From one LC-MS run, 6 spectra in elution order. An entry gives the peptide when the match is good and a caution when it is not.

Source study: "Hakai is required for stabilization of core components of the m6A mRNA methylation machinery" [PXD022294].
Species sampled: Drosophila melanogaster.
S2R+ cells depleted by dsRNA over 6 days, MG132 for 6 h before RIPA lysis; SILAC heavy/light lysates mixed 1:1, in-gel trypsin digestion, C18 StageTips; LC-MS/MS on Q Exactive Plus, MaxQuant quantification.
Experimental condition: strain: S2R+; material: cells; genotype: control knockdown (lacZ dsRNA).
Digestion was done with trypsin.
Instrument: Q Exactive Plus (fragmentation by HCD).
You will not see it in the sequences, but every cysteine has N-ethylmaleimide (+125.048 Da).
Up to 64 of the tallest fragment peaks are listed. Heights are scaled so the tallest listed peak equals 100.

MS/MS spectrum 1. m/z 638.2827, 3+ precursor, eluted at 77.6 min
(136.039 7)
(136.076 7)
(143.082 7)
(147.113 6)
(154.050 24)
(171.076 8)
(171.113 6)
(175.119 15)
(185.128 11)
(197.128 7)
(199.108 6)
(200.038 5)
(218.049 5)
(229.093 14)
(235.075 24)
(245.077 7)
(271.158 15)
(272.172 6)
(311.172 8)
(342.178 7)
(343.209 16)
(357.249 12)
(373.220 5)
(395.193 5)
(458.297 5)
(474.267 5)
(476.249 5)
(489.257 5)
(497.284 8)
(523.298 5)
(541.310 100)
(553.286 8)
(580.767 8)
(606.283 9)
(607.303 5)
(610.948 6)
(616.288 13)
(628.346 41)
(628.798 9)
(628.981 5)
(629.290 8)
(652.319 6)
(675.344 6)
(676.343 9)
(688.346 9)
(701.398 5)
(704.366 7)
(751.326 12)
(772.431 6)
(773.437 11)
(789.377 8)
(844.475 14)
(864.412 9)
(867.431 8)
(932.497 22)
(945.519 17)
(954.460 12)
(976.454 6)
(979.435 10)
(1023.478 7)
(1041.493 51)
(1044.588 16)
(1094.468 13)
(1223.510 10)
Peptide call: KNYTEDLDDEM(+15.99)PTPAR as its M+2 isotope, 90%
Backbone bonds with an ion: 8 of 15; Observed mass: 1911.826 Da (M+2 peak)
Explained peaks:
(136.039 7) ?
(136.076 7) immonium Y
(143.082 7) ?
(147.113 6) ?
(154.050 24) ?
(171.076 8) ?
(171.113 6) ?
(175.119 15) y1
(185.128 11) ?
(197.128 7) ?
(199.108 6) ?
(200.038 5) ?
(218.049 5) ?
(229.093 14) ?
(235.075 24) ?
(245.077 7) ?
(271.158 15) y5(2+)
(272.172 6) ?
(311.172 8) ?
(342.178 7) ?
(343.209 16) y3
(357.249 12) ?
(373.220 5) ?
(395.193 5) ?
(458.297 5) ?
(474.267 5) ?
(476.249 5) ?
(489.257 5) ?
(497.284 8) ?
(523.298 5) y5-18
(541.310 100) y5
(553.286 8) ?
(580.767 8) y10(2+)
(606.283 9) ?
(607.303 5) ?
(610.948 6) ?
(616.288 13) p-64(3+)
(628.346 41) ?
(628.798 9) ?
(628.981 5) ?
(629.290 8) ?
(652.319 6) ?
(675.344 6) ?
(676.343 9) ?
(688.346 9) y6
(701.398 5) ?
(704.366 7) ?
(751.326 12) b6
(772.431 6) ?
(773.437 11) ?
(789.377 8) ?
(844.475 14) ?
(864.412 9) b7
(867.431 8) ?
(932.497 22) ?
(945.519 17) ?
(954.460 12) ?
(976.454 6) ?
(979.435 10) b8
(1023.478 7) ?
(1041.493 51) ?
(1044.588 16) ?
(1094.468 13) b9
(1223.510 10) b10

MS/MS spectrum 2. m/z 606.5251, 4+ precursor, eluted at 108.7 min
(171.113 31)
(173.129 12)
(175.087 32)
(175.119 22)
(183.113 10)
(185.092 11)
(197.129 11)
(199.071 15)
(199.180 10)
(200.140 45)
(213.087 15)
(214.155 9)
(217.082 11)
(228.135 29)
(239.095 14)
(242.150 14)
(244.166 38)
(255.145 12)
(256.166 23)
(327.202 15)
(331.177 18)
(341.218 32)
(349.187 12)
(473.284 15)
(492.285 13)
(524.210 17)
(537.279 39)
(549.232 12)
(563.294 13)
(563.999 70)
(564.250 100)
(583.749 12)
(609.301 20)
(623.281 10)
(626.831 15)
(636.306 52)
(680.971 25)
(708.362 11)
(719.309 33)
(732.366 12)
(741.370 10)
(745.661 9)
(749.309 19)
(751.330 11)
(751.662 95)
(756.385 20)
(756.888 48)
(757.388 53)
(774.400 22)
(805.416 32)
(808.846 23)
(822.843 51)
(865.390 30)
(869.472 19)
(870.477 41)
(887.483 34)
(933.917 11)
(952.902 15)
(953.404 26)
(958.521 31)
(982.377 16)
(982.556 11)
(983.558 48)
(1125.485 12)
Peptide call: AVPDSSHLDDDERTEFPYW(+15.99)K, 75%; or none of these, 25%
Observed mass: 2422.071 Da
Explained peaks:
(171.113 31) b2
(173.129 12) ?
(175.087 32) ?
(175.119 22) ?
(183.113 10) ?
(185.092 11) ?
(197.129 11) ?
(199.071 15) ?
(199.180 10) ?
(200.140 45) ?
(213.087 15) ?
(214.155 9) ?
(217.082 11) ?
(228.135 29) ?
(239.095 14) ?
(242.150 14) ?
(244.166 38) ?
(255.145 12) ?
(256.166 23) ?
(327.202 15) ?
(331.177 18) y2-18
(341.218 32) ?
(349.187 12) y2
(473.284 15) ?
(492.285 13) ?
(524.210 17) internal PDSSH
(537.279 39) ?
(549.232 12) ?
(563.294 13) ?
(563.999 70) y18(4+)
(564.250 100) y18(4+) 13C
(583.749 12) ?
(609.301 20) y4
(623.281 10) ?
(626.831 15) ?
(636.306 52) y9(2+)
(680.971 25) y16(3+)
(708.362 11) ?
(719.309 33) b13(2+)
(732.366 12) ?
(741.370 10) ?
(745.661 9) ?
(749.309 19) ?
(751.330 11) y11(2+)
(751.662 95) y18(3+)
(756.385 20) ?
(756.888 48) ?
(757.388 53) ?
(774.400 22) ?
(805.416 32) ?
(808.846 23) y12(2+)
(822.843 51) ?
(865.390 30) y13(2+)
(869.472 19) ?
(870.477 41) ?
(887.483 34) ?
(933.917 11) y14(2+)
(952.902 15) ?
(953.404 26) ?
(958.521 31) ?
(982.377 16) ?
(982.556 11) ?
(983.558 48) ?
(1125.485 12) ?

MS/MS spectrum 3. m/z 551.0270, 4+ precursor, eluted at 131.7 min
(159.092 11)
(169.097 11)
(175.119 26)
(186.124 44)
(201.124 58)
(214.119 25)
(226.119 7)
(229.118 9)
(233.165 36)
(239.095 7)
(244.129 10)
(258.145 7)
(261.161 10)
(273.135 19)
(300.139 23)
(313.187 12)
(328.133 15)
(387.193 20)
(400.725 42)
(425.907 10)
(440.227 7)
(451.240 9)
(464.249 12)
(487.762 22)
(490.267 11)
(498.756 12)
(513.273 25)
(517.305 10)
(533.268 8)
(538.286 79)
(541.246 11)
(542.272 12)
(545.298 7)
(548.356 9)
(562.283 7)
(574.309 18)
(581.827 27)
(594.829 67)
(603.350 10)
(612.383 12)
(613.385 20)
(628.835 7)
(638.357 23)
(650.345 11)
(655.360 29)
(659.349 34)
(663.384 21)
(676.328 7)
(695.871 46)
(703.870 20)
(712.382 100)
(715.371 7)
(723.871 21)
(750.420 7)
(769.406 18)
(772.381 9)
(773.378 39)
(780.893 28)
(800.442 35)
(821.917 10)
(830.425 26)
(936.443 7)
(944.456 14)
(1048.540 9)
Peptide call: NVVCVNEELTAEEWKRR as its M+1 isotope, 99%
Backbone bonds with an ion: 10 of 16; Observed mass: 2200.079 Da (M+1 peak)
Explained peaks:
(159.092 11) immonium W
(169.097 11) ?
(175.119 26) y1
(186.124 44) a2
(201.124 58) ?
(214.119 25) b2
(226.119 7) ?
(229.118 9) ?
(233.165 36) ?
(239.095 7) ?
(244.129 10) ?
(258.145 7) ?
(261.161 10) ?
(273.135 19) ?
(300.139 23) ?
(313.187 12) b3
(328.133 15) ?
(387.193 20) ?
(400.725 42) ?
(425.907 10) ?
(440.227 7) ?
(451.240 9) ?
(464.249 12) ?
(487.762 22) y7(2+)
(490.267 11) ?
(498.756 12) ?
(513.273 25) ?
(517.305 10) ?
(533.268 8) ?
(538.286 79) y8(2+)
(541.246 11) b4
(542.272 12) ?
(545.298 7) ?
(548.356 9) ?
(562.283 7) ?
(574.309 18) ?
(581.827 27) ?
(594.829 67) y9(2+)
(603.350 10) ?
(612.383 12) ?
(613.385 20) ?
(628.835 7) ?
(638.357 23) ?
(650.345 11) y10-18(2+)
(655.360 29) ?
(659.349 34) y10(2+)
(663.384 21) ?
(676.328 7) ?
(695.871 46) ?
(703.870 20) ?
(712.382 100) ?
(715.371 7) ?
(723.871 21) y11(2+)
(750.420 7) ?
(769.406 18) ?
(772.381 9) y12-17(2+)
(773.378 39) ?
(780.893 28) y12(2+)
(800.442 35) ?
(821.917 10) y13-17(2+)
(830.425 26) y13(2+)
(936.443 7) ?
(944.456 14) y14(2+)
(1048.540 9) ?

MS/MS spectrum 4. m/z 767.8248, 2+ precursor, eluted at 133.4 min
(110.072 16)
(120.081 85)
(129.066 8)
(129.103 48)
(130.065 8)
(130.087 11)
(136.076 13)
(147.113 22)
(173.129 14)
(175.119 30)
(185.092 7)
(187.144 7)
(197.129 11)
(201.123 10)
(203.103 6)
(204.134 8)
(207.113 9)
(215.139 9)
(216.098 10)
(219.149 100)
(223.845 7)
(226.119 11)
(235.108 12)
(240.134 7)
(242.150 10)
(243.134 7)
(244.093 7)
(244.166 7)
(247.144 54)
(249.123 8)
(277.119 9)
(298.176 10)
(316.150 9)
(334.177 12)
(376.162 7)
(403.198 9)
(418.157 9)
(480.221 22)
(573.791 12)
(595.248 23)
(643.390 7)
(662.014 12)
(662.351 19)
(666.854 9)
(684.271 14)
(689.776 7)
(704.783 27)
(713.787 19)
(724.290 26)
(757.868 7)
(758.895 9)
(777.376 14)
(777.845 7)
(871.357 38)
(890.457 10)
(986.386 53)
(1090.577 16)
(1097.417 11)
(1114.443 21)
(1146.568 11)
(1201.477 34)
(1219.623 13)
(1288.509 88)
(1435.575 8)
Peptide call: VFSSQDFEDSW(+31.99)R, 90%
Backbone bonds with an ion: 10 of 11; From protein: FI07923p (Karybeta3, Q9VN44); Residues: 265-276; Observed mass: 1533.635 Da
Explained peaks:
(110.072 16) ?
(120.081 85) immonium F
(129.066 8) ?
(129.103 48) ?
(130.065 8) ?
(130.087 11) ?
(136.076 13) ?
(147.113 22) ?
(173.129 14) ?
(175.119 30) y1
(185.092 7) ?
(187.144 7) ?
(197.129 11) ?
(201.123 10) ?
(203.103 6) ?
(204.134 8) ?
(207.113 9) internal FS-28
(215.139 9) ?
(216.098 10) internal SQ
(219.149 100) a2
(223.845 7) ?
(226.119 11) ?
(235.108 12) internal FS
(240.134 7) ?
(242.150 10) ?
(243.134 7) ?
(244.093 7) internal QD
(244.166 7) ?
(247.144 54) b2
(249.123 8) internal FE-28
(277.119 9) internal FE
(298.176 10) ?
(316.150 9) ?
(334.177 12) b3
(376.162 7) y2-17
(403.198 9) b4-18
(418.157 9) internal SSQD
(480.221 22) y3
(573.791 12) ?
(595.248 23) y4
(643.390 7) ?
(662.014 12) ?
(662.351 19) ?
(666.854 9) ?
(684.271 14) ?
(689.776 7) ?
(704.783 27) ?
(713.787 19) ?
(724.290 26) y5
(757.868 7) ?
(758.895 9) ?
(777.376 14) ?
(777.845 7) ?
(871.357 38) y6
(890.457 10) ?
(986.386 53) y7
(1090.577 16) ?
(1097.417 11) y8-17
(1114.443 21) y8
(1146.568 11) ?
(1201.477 34) y9
(1219.623 13) ?
(1288.509 88) y10
(1435.575 8) y11

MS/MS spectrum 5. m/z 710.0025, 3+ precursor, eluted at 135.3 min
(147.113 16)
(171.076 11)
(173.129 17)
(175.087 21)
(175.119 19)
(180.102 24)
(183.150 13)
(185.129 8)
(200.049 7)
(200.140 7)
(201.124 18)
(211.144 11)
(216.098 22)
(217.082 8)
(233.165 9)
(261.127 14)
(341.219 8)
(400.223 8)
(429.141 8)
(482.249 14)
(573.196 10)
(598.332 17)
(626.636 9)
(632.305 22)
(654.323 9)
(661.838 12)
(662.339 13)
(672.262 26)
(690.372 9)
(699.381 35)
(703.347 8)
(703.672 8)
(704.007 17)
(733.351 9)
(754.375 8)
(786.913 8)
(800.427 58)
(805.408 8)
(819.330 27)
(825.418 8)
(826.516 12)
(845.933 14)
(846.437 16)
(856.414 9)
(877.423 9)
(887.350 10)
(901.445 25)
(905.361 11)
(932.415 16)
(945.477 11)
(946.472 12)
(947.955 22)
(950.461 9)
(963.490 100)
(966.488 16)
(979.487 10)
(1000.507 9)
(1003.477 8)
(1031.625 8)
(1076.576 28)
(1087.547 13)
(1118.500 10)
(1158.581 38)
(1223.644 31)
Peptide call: SGAW(+15.99)DESGVFIYTTSNHIK, 70%; or none of these, 30%
Observed mass: 2126.986 Da
Explained peaks:
(147.113 16) y1
(171.076 11) ?
(173.129 17) ?
(175.087 21) ?
(175.119 19) ?
(180.102 24) ?
(183.150 13) ?
(185.129 8) ?
(200.049 7) ?
(200.140 7) ?
(201.124 18) ?
(211.144 11) ?
(216.098 22) b3
(217.082 8) ?
(233.165 9) ?
(261.127 14) ?
(341.219 8) ?
(400.223 8) ?
(429.141 8) ?
(482.249 14) y8(2+)
(573.196 10) ?
(598.332 17) y5
(626.636 9) ?
(632.305 22) ?
(654.323 9) ?
(661.838 12) ?
(662.339 13) ?
(672.262 26) ?
(690.372 9) y12(2+)
(699.381 35) y6
(703.347 8) ?
(703.672 8) ?
(704.007 17) p-18(3+)
(733.351 9) ?
(754.375 8) ?
(786.913 8) ?
(800.427 58) y7
(805.408 8) ?
(819.330 27) ?
(825.418 8) ?
(826.516 12) ?
(845.933 14) ?
(846.437 16) ?
(856.414 9) ?
(877.423 9) ?
(887.350 10) b9-18
(901.445 25) ?
(905.361 11) b9
(932.415 16) ?
(945.477 11) y8-18
(946.472 12) y8-17
(947.955 22) y16-18(2+)
(950.461 9) ?
(963.490 100) y8
(966.488 16) ?
(979.487 10) ?
(1000.507 9) ?
(1003.477 8) ?
(1031.625 8) ?
(1076.576 28) y9
(1087.547 13) ?
(1118.500 10) ?
(1158.581 38) ?
(1223.644 31) y10

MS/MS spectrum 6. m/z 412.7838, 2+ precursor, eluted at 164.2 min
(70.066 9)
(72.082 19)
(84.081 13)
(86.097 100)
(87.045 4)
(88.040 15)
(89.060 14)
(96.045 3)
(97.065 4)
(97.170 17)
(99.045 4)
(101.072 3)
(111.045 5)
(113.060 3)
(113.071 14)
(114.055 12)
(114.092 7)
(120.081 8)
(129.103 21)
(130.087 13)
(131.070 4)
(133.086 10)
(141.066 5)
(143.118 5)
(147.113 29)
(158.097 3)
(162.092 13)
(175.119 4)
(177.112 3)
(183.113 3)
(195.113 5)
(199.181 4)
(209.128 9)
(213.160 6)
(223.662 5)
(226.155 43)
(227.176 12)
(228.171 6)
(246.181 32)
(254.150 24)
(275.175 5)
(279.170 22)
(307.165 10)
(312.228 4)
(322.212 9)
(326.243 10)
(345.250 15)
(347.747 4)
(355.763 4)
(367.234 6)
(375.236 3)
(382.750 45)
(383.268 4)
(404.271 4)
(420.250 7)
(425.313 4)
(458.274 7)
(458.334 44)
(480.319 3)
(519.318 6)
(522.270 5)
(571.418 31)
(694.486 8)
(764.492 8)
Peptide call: (+26.02)-NLILVVK, 90%
Backbone bonds with an ion: 6 of 6; From protein: Clathrin heavy chain (Chc, P29742); Residues: 832-838; Observed mass: 823.553 Da
Explained peaks:
(70.066 9) ?
(72.082 19) immonium V
(84.081 13) immonium K-17
(86.097 100) immonium L/I
(87.045 4) ?
(88.040 15) ?
(89.060 14) ?
(96.045 3) ?
(97.065 4) ?
(97.170 17) ?
(99.045 4) ?
(101.072 3) ?
(111.045 5) ?
(113.060 3) ?
(113.071 14) a1
(114.055 12) ?
(114.092 7) ?
(120.081 8) ?
(129.103 21) y1-18
(130.087 13) y1-17
(131.070 4) ?
(133.086 10) ?
(141.066 5) b1
(143.118 5) ?
(147.113 29) y1
(158.097 3) ?
(162.092 13) ?
(175.119 4) ?
(177.112 3) ?
(183.113 3) ?
(195.113 5) ?
(199.181 4) internal LI-28
(209.128 9) ?
(213.160 6) internal LV
(223.662 5) ?
(226.155 43) a2
(227.176 12) internal LI
(228.171 6) y2-18
(246.181 32) y2
(254.150 24) b2
(275.175 5) ?
(279.170 22) ?
(307.165 10) ?
(312.228 4) internal LVV
(322.212 9) ?
(326.243 10) internal ILV
(345.250 15) y3
(347.747 4) ?
(355.763 4) ?
(367.234 6) b3
(375.236 3) ?
(382.750 45) ?
(383.268 4) ?
(404.271 4) p-17(2+)
(420.250 7) ?
(425.313 4) internal ILVV
(458.274 7) ?
(458.334 44) y4
(480.319 3) b4
(519.318 6) ?
(522.270 5) ?
(571.418 31) y5
(694.486 8) ?
(764.492 8) ?